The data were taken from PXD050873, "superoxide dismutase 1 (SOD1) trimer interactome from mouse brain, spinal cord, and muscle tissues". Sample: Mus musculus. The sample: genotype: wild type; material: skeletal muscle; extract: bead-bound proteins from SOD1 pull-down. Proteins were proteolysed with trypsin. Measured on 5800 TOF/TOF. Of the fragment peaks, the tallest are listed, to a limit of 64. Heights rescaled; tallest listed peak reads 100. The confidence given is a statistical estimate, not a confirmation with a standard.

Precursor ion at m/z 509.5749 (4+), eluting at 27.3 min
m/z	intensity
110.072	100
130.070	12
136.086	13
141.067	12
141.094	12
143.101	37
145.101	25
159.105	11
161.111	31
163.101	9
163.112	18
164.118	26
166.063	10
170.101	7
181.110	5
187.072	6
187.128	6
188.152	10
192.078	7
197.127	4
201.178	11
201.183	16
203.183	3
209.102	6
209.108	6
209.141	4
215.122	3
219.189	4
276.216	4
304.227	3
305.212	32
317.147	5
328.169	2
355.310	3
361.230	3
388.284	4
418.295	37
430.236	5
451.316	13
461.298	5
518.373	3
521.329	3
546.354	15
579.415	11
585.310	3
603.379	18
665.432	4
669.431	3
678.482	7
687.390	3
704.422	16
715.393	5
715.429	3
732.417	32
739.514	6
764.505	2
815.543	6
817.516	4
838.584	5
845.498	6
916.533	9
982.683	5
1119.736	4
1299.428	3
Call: [iTRAQ8plex]-LQGEIAHVK[iTRAQ8plex]K[iTRAQ8plex]
Probability correct: 99%
Elemental formula: C71[13C]21H159N24[15N]3O23
Theoretical neutral mass: 2034.2718 Da
Share of listed intensity explained: 42%
Bond coverage: 8 of 9
Marked peaks:
  451.316 y1
  982.683 y3
  1119.736 y4
  418.295 b1
  546.354 b2
  603.379 b3
  732.417 b4
  845.498 b5
  916.533 b6
  715.393 b4-NH3
  704.422 a4
  669.431 HVK[iTRAQ8plex] internal
  110.072 immonium H
  305.212 tag ion